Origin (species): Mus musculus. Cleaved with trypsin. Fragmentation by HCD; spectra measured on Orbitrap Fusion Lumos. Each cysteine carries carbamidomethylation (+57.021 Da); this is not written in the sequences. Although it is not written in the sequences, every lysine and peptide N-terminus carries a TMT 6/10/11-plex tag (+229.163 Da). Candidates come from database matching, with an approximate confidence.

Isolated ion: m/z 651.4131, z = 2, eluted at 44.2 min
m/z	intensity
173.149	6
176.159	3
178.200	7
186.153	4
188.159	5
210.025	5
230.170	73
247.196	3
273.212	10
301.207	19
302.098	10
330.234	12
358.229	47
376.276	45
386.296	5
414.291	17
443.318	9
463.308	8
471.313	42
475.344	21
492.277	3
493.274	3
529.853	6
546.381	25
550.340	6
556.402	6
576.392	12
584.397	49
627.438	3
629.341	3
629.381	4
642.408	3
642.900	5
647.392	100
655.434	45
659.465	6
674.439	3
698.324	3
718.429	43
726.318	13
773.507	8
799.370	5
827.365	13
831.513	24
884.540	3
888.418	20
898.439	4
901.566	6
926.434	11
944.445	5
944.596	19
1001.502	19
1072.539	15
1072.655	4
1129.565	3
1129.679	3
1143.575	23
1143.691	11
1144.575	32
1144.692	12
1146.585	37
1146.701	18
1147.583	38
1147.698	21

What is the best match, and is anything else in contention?
QLLAPSSK
ID confidence: 99%

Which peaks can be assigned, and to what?
376.276 -> y1+; 463.308 -> y2+; 550.340 -> y3+; 647.392 -> y4+; 718.429 -> y5+; 831.513 -> y6+; 944.596 -> y7+; 358.229 -> b1+; 471.313 -> b2+; 584.397 -> b3+; 655.434 -> b4+; 629.381 -> y4-H2O+; 330.234 -> a1+; 443.318 -> a2+; 556.402 -> a3+; 627.438 -> a4+; 642.408 -> prec-H2O++; 642.900 -> prec-NH3++; 230.170 -> intact tag

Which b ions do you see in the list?
b1, b2, b3 and b4.